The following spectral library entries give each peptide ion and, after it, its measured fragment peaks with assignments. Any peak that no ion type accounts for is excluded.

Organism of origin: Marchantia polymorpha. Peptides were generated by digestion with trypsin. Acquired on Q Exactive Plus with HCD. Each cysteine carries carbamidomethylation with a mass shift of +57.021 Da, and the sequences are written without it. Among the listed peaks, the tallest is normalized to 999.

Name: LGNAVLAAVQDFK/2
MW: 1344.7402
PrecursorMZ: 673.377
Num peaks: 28
120.081 102 immonium F
129.102 69 y1-18
130.086 86 y1-17
147.113 77 y1
158.092 54 int. NA-28
171.112 111 b2
186.087 84 int. NA
243.108 168 int. GNA
285.155 470 b3
294.180 145 y2
328.197 197 a4
342.177 120 int. GNAV
343.160 53 int. VQD
355.233 66 int. AVLA
356.192 368 b4
409.208 117 y3
427.267 122 a5
438.234 179 b5-17
455.259 125 b5
519.257 66 y4-18
520.240 84 y4-17
537.266 168 y4
636.333 160 y5
707.371 286 y6
778.407 573 y7
891.491 999 y8
990.560 384 y9
1061.599 105 y10
Assignment confidence: high, 99%